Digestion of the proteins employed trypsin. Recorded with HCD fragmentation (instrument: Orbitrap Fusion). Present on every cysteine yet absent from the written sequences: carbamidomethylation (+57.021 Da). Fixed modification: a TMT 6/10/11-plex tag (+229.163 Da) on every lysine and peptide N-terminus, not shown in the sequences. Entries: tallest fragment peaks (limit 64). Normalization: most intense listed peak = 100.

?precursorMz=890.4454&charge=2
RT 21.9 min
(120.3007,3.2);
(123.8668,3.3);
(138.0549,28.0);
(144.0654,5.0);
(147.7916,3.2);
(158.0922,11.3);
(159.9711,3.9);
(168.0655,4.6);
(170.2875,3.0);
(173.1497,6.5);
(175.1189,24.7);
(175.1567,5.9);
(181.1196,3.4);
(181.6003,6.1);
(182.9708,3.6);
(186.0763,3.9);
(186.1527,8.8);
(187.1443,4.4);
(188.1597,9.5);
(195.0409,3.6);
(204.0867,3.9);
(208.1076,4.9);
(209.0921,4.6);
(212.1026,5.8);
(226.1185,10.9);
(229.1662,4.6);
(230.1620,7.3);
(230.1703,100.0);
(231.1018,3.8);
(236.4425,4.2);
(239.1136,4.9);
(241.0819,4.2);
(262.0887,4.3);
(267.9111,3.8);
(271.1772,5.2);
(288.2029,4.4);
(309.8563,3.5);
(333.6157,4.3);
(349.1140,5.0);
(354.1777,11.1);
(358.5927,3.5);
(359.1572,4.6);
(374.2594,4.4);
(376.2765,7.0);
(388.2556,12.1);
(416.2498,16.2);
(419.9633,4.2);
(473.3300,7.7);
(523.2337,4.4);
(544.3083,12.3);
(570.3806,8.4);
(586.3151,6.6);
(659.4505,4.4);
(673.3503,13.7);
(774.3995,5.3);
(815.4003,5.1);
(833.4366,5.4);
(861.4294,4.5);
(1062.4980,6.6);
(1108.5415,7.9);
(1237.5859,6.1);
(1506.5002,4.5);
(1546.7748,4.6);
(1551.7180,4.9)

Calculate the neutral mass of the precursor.
From (m/z − 1.00728) × 2 we get 1778.876 Da.

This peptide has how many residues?
The peptide has 13 residues.

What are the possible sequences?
{"WQETSSNNSQTLR": "99%"}

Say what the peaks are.
mz,ion
175.1189,y1
288.2029,y2
416.2498,b1
544.3083,b2
673.3503,b3
774.3995,b4
861.4294,b5
1062.4980,b7
158.0922,y1-NH3
271.1772,y2-NH3
815.4003,y7-NH3
388.2556,a1
833.4366,a5
359.1572,int. QET
230.1703,tag ion

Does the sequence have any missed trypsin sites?
The peptide contains none.